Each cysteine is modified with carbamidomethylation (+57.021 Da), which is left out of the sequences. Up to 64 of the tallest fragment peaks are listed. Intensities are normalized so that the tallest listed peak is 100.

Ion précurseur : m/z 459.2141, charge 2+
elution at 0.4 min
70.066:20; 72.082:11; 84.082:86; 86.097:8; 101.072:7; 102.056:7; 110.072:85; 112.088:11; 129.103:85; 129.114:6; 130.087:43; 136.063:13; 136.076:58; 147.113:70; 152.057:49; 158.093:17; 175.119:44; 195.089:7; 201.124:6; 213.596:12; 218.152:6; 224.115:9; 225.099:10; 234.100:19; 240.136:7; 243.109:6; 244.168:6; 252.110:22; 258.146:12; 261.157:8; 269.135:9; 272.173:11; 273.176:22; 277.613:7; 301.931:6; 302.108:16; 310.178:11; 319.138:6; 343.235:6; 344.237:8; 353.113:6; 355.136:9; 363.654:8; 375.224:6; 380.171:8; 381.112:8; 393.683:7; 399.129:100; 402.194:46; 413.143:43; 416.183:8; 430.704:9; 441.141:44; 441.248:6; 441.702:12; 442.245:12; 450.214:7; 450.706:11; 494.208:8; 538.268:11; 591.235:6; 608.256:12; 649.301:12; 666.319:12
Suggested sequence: GGHQNNYK
Chance of being right: 99%
Molecular formula: C38H56N14O13 | Theoretical neutral mass: 916.4151 Da | Matched intensity: 51% | Bond coverage: 7 of 7 | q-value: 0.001 | From protein: Heterogeneous nuclear ribonucleoprotein A/B (HNRNPAB, Q99729) | Protein's organism: Homo sapiens | Order not fixed by the main ion series: none
Annotation: 84.082 immonium K-NH3, 110.072 immonium H, 129.103 y1-H2O, 147.113 y1, 136.076 immonium Y, 402.194 y6^2, 130.087 y1-NH3, 252.110 b3, 234.100 b3-H2O, 666.319 y5, 608.256 b6, 649.301 y5-NH3, 310.178 y2, 450.706 precursor-NH3^2, 538.268 y4, 224.115 a3, 430.704 y7^2, 380.171 b4, 494.208 b5, 450.214 precursor-H2O^2, 393.683 y6-NH3^2, 101.072 immonium Q, 591.235 b6-NH3

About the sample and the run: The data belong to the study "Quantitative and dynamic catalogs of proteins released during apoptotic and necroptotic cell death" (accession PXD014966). Taxon: Homo sapiens. Sample conditions: time: 1 h; method: label-free. Digestion of the proteins employed trypsin. Precursor fragmentation: HCD.